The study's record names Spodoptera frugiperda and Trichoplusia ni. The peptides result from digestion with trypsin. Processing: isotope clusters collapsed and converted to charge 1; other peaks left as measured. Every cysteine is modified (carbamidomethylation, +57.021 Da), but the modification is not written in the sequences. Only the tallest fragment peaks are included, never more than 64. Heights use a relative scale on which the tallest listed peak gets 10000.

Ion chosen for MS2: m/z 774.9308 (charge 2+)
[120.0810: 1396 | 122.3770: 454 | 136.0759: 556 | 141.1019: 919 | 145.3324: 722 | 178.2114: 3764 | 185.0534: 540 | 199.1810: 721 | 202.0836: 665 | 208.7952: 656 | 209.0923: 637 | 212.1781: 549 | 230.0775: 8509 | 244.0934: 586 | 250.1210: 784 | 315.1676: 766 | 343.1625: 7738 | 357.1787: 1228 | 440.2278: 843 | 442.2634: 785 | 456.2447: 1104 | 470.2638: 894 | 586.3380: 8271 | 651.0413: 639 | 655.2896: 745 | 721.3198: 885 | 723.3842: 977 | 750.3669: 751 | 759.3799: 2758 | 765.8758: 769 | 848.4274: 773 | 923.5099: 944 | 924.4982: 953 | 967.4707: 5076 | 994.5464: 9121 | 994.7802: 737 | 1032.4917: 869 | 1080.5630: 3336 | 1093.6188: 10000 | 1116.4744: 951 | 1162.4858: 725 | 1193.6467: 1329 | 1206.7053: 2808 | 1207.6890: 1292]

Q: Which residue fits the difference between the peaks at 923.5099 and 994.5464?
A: They sit 71.0365 apart, and that matches alanine (A) (residue mass 71.0371).

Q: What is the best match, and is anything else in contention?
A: DNILVASLHPGWVK
ID confidence: 0.99

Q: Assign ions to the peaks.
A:
m/z 1093.6188: y10
m/z 994.5464: y9
m/z 230.0775: b2
m/z 586.3380: y5
m/z 343.1625: b3
m/z 1206.7053: y11
m/z 456.2447: b4
m/z 723.3842: y6
m/z 923.5099: y8
m/z 440.2278: internal PGWV
m/z 315.1676: a3
m/z 202.0836: a2